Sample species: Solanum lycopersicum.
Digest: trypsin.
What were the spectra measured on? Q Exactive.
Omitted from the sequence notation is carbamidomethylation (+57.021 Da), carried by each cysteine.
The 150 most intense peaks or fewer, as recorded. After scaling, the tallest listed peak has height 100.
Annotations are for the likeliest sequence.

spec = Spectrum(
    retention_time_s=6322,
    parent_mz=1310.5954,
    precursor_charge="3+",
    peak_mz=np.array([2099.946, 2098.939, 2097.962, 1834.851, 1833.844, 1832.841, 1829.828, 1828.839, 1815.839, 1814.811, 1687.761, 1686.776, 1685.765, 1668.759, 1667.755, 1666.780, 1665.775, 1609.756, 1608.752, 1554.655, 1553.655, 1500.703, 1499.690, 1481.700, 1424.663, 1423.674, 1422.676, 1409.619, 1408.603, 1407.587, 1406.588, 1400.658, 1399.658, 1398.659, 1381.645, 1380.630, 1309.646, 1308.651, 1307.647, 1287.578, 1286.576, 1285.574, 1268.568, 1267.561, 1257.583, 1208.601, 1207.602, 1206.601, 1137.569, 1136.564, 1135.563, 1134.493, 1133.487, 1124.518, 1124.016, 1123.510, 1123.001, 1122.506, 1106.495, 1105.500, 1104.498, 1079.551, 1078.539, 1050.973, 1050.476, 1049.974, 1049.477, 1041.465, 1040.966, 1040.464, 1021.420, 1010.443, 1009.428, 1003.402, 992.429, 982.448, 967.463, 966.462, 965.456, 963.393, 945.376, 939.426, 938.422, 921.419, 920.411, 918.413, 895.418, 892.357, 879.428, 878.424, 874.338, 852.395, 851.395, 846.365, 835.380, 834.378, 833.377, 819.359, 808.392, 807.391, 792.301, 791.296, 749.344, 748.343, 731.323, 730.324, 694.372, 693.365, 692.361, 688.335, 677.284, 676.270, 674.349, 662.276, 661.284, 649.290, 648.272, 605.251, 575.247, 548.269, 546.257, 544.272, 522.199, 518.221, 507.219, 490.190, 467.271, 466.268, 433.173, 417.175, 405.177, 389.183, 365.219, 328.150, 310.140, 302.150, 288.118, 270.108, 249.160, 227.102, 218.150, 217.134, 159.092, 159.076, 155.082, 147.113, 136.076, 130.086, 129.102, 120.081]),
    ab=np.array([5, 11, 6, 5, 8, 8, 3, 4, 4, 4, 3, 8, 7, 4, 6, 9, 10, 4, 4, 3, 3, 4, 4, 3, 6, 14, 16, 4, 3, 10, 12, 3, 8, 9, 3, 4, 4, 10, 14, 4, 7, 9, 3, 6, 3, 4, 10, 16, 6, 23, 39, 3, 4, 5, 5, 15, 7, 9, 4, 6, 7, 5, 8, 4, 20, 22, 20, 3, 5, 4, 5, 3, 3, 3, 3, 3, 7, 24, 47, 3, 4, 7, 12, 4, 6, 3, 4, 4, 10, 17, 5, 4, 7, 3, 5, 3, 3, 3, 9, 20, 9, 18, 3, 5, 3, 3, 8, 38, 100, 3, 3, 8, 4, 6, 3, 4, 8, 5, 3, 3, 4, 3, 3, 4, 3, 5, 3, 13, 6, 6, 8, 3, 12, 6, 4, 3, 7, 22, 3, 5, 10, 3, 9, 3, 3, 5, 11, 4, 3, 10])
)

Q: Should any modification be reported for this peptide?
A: None to report.

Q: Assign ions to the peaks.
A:
* 147.11 = y1
* 218.15 = y2
* 365.22 = y3
* 466.27 = y4
* 692.36 = y6
* 807.39 = y7
* 878.42 = y8
* 965.46 = y9
* 1078.54 = y10
* 1135.56 = y11
* 1206.60 = y12
* 1307.65 = y13
* 1422.68 = y14
* 1608.75 = y15
* 1665.78 = y16
* 1828.84 = y17
* 1049.48 = y20^2
* 851.40 = b8
* 938.42 = b9
* 1122.51 = b11
* 1285.57 = b12
* 1398.66 = b13
* 1499.69 = b14
* 1685.77 = b16
* 1832.84 = b17
* 129.10 = y1-H2O
* 130.09 = y1-NH3
* 674.35 = y6-H2O
* 992.43 = y19-NH3^2
* 1040.46 = y20-H2O^2
* 920.41 = b9-H2O
* 1104.50 = b11-H2O
* 1267.56 = b12-H2O
* 1481.70 = b14-H2O
* 1667.76 = b16-H2O
* 1814.81 = b17-H2O
* 249.16 = a2
* 1257.58 = a12
* 155.08 = internal-GP
* 159.08 = internal-TG
* 227.10 = internal-PE
* 270.11 = internal-PGD
* 288.12 = internal-TGE
* 302.15 = internal-GPF
* 310.14 = internal-PET-H2O
* 328.15 = internal-PET
* 389.18 = internal-GPFS
* 417.18 = internal-FPGD
* 433.17 = internal-PGDY
* 490.19 = internal-PGDYG
* 518.22 = internal-PFSGE
* 522.20 = internal-DYGW
* 546.26 = internal-PETFA
* 676.27 = internal-PGDYGW
* 120.08 = immonium F
* 136.08 = immonium Y
* 159.09 = immonium W
* 467.27 = y4 iso1
* 693.37 = y6 iso1
* 694.37 = y6 iso2
* 808.39 = y7 iso1
* 852.40 = b8 iso1
* 879.43 = y8 iso1
* 921.42 = b9-H2O iso1
* 939.43 = b9 iso1
* 966.46 = y9 iso1
* 967.46 = y9 iso2
* 1040.97 = y20-H2O^2 iso1
* 1041.47 = y20-H2O^2 iso2
* 1049.97 = y20^2 iso1
* 1050.48 = y20^2 iso2
* 1050.97 = y20^2 iso3
* 1079.55 = y10 iso1
* 1105.50 = b11-H2O iso1
* 1106.50 = b11-H2O iso2
* 1136.56 = y11 iso1
* 1137.57 = y11 iso2
* 1207.60 = y12 iso1
* 1208.60 = y12 iso2
* 1268.57 = b12-H2O iso1
* 1286.58 = b12 iso1
* 1287.58 = b12 iso2
* 1308.65 = y13 iso1
* 1309.65 = y13 iso2
* 1399.66 = b13 iso1
* 1400.66 = b13 iso2
* 1423.67 = y14 iso1
* 1500.70 = b14 iso1
* 1609.76 = y15 iso1
* 1666.78 = y16 iso1
* 1668.76 = b16-H2O iso1
* 1686.78 = b16 iso1
* 1829.83 = y17 iso1
* 1833.84 = b17 iso1
* 1834.85 = b17 iso2

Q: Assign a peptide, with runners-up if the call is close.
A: YLGPFSGESPSYLTGEFPGDYGWDTAGLSADPETFAK
How sure: high, 99%

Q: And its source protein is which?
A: Chlorophyll a-b binding protein 1B, chloroplastic (CAB1B, P07370), residues 57 to 93 (not unique: other genes encoding it, 3).

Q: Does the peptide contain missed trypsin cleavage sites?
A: Missed sites: 0.

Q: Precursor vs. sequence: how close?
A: The error is +0.3 ppm relative to the theoretical m/z of 1310.5950.

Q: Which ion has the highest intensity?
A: For m/z 692.361, the assignment is y6: the last 6 residues (PETFAK), charge 1+.